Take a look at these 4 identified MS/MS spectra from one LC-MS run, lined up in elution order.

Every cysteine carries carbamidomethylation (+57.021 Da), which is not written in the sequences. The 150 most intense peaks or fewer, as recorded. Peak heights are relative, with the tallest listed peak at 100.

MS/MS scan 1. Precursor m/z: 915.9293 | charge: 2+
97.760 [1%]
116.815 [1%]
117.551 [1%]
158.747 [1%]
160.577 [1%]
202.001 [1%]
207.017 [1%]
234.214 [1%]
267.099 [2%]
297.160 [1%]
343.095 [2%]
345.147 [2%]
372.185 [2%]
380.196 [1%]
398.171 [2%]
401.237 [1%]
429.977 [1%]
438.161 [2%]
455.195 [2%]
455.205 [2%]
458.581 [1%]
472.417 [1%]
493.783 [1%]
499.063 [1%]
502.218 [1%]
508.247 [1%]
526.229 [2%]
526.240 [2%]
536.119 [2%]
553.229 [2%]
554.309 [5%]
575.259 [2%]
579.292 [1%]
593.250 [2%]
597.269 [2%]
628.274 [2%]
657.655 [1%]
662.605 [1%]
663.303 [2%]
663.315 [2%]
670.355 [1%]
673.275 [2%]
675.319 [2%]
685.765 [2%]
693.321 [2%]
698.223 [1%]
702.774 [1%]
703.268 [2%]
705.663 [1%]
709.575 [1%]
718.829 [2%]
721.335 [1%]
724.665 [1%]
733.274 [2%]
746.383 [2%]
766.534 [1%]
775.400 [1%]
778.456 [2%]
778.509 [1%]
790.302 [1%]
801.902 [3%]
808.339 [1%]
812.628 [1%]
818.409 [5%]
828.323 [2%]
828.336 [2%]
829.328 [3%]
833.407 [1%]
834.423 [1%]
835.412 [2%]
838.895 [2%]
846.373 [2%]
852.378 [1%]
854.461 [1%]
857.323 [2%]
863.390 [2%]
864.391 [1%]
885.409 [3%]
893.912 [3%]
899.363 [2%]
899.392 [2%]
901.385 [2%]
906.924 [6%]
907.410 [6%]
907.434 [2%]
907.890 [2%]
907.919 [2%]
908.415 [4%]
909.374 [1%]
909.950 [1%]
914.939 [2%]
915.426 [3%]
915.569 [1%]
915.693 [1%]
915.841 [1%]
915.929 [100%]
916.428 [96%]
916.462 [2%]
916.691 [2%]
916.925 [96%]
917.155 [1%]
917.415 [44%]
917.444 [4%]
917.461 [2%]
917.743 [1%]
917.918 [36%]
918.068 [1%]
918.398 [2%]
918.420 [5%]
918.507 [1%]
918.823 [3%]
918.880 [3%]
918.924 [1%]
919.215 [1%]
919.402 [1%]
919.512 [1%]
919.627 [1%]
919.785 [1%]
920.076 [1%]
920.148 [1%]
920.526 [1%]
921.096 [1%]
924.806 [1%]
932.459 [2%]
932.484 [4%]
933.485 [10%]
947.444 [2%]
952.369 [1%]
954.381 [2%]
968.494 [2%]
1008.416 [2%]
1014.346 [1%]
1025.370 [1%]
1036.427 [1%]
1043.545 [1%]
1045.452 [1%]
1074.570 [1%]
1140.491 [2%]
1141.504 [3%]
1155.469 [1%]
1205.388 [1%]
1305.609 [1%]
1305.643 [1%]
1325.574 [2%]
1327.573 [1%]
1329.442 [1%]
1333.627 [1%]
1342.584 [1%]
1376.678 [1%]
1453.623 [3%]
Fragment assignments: y4 at 398.171; y5 +G at 455.195; y6 +A at 526.240; y7 +A at 597.269; y9 +AC at 828.336; y10 +A at 899.392; b4 at 372.185; b6 +QY at 663.315; b8 +GL at 833.407; b9 +V at 932.484; b11 +AA at 1074.570; b13 +CA at 1305.609; b14 +A at 1376.678; b3-H2O at 297.160; precursor-H2O^2 at 906.924; precursor-NH3^2 at 907.410; precursor^2 at 915.929; precursor-NH3^2 M+1 at 907.919; precursor-NH3^2 M+2 at 908.415; precursor^2 M+1 at 916.428; precursor^2 M+2 at 916.925
ID: KEGGQYGLVAACAAGGQGH [near certain]
Formula: C76H119N25O26S
Theoretical neutral mass: 1829.8479 Da
Matched intensity: 56%
Termini: one end was not made by the enzyme

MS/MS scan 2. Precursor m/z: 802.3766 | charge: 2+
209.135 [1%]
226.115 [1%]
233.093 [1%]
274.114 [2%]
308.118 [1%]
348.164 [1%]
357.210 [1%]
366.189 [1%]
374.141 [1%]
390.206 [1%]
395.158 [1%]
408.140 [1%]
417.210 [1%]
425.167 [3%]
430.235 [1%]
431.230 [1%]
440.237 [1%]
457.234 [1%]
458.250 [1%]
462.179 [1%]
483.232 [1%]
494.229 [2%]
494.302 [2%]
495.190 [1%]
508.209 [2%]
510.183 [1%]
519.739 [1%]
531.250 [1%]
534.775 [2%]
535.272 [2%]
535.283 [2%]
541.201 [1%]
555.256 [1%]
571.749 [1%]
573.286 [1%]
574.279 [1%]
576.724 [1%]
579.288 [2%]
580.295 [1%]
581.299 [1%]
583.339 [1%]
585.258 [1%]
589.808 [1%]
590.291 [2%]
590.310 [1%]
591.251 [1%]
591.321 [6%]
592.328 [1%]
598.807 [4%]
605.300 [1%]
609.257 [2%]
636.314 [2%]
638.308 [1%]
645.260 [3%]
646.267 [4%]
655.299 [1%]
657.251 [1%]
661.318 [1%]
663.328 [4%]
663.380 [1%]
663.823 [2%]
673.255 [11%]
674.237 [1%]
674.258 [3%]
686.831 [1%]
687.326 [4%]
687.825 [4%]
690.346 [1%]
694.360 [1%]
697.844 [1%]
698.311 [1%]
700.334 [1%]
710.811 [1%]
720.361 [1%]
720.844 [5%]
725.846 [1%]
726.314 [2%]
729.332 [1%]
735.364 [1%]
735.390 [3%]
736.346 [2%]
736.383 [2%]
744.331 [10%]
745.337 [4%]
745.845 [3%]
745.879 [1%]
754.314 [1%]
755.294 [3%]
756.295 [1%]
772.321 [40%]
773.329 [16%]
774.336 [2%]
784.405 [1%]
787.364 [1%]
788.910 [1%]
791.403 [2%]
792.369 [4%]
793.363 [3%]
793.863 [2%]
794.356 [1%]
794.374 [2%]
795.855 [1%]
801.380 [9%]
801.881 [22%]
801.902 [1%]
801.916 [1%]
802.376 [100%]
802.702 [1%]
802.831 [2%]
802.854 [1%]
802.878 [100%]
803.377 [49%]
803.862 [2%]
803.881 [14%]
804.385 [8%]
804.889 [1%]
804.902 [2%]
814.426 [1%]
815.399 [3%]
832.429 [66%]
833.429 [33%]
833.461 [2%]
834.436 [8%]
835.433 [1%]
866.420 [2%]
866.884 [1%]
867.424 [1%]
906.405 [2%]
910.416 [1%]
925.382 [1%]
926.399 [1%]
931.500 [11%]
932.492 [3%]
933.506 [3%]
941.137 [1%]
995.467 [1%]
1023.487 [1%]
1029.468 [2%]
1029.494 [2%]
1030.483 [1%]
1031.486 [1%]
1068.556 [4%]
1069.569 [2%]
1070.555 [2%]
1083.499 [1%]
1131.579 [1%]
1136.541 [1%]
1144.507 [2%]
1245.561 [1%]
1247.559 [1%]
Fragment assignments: y5 at 591.321; y7 +GS at 735.390; y8 +P at 832.429; y9 +V at 931.500; y10 +H at 1068.556; y10^2 at 534.775; y11^2 +Q at 598.807; y12^2 +E at 663.328; y13^2 +N[+0.9840] at 720.844; b3 +YN[+0.9840]E at 408.140; b5 +QH at 673.255; b6 +V at 772.321; b8 +PG at 926.399; y6-NH3 at 661.318; y8-H2O at 814.426; y8-NH3 at 815.399; y11-H2O^2 at 589.808; y11-NH3^2 at 590.291; b6-H2O at 754.314; b6-NH3 at 755.294; a5 at 645.260; a6 at 744.331; precursor^2 at 802.376; int. PFTA at 417.210; y10^2 M+1 at 535.272; y11-H2O^2 M+1 at 590.310; y5 M+1 at 592.328; b5 M+1 at 674.258; a6 M+1 at 745.337; b6-NH3 M+1 at 756.295; b6 M+1 at 773.329; b6 M+2 at 774.336; y8 M+1 at 833.429; y8 M+2 at 834.436; y8 M+3 at 835.433
ID: YN[+0.9840]EQHVPGSPFTAR [near certain]
Formula: C71H102N20O23
Theoretical neutral mass: 1602.7427 Da
Matched intensity: 50%

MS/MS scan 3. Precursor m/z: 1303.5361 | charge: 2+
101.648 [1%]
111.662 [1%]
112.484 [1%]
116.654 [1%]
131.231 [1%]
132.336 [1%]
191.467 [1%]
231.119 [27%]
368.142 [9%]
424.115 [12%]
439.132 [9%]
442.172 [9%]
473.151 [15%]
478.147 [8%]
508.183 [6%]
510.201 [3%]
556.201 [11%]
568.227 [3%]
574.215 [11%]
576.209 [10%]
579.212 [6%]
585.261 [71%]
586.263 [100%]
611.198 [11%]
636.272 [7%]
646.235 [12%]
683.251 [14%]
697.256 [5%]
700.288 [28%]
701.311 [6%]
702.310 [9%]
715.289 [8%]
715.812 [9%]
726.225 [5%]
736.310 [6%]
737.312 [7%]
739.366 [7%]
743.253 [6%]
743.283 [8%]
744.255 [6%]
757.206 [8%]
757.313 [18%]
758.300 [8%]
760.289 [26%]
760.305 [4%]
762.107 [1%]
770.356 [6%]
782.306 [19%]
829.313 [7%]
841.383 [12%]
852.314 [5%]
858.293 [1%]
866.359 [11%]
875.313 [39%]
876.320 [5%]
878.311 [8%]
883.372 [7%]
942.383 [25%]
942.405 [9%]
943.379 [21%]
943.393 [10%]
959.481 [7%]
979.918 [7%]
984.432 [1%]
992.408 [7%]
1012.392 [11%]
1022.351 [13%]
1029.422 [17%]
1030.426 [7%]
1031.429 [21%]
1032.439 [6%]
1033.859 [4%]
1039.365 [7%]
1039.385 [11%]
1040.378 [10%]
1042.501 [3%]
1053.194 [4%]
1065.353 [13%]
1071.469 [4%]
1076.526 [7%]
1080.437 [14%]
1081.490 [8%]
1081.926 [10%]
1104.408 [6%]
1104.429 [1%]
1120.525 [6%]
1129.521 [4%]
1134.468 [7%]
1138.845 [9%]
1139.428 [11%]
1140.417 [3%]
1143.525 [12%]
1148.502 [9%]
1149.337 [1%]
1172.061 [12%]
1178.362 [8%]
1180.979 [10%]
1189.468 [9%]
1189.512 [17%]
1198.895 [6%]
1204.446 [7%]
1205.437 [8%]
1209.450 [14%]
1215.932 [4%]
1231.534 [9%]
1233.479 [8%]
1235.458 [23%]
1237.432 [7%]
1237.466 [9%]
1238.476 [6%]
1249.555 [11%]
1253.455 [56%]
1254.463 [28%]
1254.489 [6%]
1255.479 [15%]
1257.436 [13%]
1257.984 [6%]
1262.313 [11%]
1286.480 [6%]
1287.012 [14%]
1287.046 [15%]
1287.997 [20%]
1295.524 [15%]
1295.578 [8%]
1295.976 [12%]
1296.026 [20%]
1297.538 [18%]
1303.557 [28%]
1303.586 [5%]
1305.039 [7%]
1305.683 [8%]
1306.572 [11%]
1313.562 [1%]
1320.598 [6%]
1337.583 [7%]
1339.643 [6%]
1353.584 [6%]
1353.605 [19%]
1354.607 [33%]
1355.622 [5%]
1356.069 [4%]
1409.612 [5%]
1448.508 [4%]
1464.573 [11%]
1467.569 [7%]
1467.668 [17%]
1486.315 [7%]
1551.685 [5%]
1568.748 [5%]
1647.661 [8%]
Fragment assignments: y6 at 585.261; y7 +D at 700.288; y8 +G at 757.313; y10 +GQ at 942.383; y11 +S at 1029.422; y14 +PNL at 1353.605; y15 +N at 1467.668; b5 at 574.215; b6 +W at 760.289; b7 +D at 875.313; b9 +YT at 1139.428; b10 +N at 1253.455; b12 +PN at 1464.573; y6-NH3 at 568.227; y7-NH3 at 683.251; y11-NH3 at 1012.392; y16-NH3 at 1551.685; b5-H2O at 556.201; b6-NH3 at 743.253; b7-NH3 at 858.293; b10-H2O at 1235.458; b14-NH3 at 1647.661; b7 M+1 at 876.320; y10 M+1 at 943.379; y10 M+1 at 943.393; y11 M+1 at 1030.426; b10 M+1 at 1254.463
ID: NDQDTWDYTNPNLSGQGDPGSNPN [very likely]
Formula: C107H152N32O45
Theoretical neutral mass: 2605.0589 Da
Matched intensity: 31%
Termini: one end was not made by the enzyme

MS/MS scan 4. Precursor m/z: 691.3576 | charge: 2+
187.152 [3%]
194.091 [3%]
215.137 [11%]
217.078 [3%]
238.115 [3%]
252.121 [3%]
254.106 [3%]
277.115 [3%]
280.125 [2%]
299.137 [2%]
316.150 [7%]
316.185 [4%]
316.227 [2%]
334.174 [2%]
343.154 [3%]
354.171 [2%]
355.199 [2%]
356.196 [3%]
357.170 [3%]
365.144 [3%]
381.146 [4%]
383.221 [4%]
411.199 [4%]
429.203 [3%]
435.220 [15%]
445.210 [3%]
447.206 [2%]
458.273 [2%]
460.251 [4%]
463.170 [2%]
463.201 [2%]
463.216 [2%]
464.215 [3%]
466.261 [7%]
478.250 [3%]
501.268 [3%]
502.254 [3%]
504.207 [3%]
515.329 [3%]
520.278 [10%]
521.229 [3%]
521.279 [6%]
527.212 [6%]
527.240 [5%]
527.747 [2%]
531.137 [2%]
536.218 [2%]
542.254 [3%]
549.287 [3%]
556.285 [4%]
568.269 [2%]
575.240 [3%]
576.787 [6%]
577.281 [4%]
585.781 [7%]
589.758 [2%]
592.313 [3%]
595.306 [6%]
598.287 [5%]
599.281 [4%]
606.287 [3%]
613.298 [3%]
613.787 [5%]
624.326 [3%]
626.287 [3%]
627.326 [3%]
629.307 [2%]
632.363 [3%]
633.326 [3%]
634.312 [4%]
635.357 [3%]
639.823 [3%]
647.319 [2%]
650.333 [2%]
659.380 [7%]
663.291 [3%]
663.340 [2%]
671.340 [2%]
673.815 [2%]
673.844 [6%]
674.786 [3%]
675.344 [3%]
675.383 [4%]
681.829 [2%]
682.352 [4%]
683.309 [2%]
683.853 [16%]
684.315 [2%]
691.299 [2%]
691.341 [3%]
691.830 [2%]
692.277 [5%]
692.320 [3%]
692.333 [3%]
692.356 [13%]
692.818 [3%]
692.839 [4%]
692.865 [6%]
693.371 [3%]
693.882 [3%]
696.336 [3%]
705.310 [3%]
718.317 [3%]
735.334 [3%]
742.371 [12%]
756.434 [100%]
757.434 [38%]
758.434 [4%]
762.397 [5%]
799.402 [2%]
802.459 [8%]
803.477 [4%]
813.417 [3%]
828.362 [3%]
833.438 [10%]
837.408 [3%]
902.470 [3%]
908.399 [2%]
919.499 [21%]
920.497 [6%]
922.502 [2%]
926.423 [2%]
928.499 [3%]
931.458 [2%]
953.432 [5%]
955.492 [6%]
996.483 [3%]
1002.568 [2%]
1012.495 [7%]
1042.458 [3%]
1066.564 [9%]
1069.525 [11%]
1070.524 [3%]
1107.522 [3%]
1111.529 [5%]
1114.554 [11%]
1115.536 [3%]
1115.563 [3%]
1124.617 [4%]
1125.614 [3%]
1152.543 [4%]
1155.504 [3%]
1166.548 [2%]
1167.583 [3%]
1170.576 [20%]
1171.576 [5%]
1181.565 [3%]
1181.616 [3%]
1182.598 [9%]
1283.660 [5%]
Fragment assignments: y4 at 515.329; y6 +GS at 659.380; y7 +P at 756.434; y8 +Y at 919.499; y8^2 at 460.251; y9 +F at 1066.564; b3 +VTD at 316.150; b4 +F at 463.216; b5 +Y at 626.287; y8-NH3 at 902.470; b4-H2O at 445.210; a4 at 435.220; a5 at 598.287; precursor-H2O^2 at 682.352; int. PGSI at 355.199; int. TDFY at 527.212; y7 M+1 at 757.434; y7 M+2 at 758.434; y8 M+1 at 920.497
ID: VTDFYPGSIQVR [near certain]
Formula: C63H96N16O19
Theoretical neutral mass: 1380.7038 Da
Matched intensity: 31%
Termini: one end was not made by the enzyme

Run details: Organism(s): Homo sapiens. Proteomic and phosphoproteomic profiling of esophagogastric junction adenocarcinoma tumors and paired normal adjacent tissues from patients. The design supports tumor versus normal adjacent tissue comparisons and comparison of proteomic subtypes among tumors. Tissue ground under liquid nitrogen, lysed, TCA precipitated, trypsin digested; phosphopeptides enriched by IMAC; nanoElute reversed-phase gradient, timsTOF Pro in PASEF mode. Sample conditions: material: esophagogastric junction tissue. Enzymatic digestion was performed using trypsin.